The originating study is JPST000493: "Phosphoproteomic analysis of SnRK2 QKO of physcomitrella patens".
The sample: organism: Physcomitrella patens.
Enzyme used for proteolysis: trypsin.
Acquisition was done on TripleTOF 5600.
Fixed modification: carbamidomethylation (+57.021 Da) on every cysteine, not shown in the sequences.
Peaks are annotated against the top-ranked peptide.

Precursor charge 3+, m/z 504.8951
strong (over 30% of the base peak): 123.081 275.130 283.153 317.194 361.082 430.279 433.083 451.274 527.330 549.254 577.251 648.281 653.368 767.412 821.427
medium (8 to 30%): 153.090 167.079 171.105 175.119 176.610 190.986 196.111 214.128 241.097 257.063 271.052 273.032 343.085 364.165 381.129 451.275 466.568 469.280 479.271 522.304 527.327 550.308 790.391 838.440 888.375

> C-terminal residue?
R = arginine.

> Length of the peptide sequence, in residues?
Length: 14 residues.

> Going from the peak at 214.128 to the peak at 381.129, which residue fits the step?
The gap equals 167.001 and corresponds to serine (S) with phosphorylation, which has a residue mass of 166.998.

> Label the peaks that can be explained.
175.12: y1; 317.19: y3; 430.28: y4; 527.33: y5; 214.13: b2; 381.13: b3; 577.25: b5; 648.28: b6; 653.37: y7-H3PO4; 767.41: y8-H3PO4; 283.15: b3-H3PO4; 479.27: b5-H3PO4; 550.31: b6-H3PO4; 888.38: b9-H3PO4; 549.25: a5

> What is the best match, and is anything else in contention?
RGS(ph)PVANGS(ph)PIAAR
Chance of being right: 99%

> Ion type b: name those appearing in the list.
b2, b3, b5 and b6.

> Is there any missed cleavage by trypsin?
1 (after R1).

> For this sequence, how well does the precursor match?
-0.8 ppm, based on a calculated m/z of 504.8955.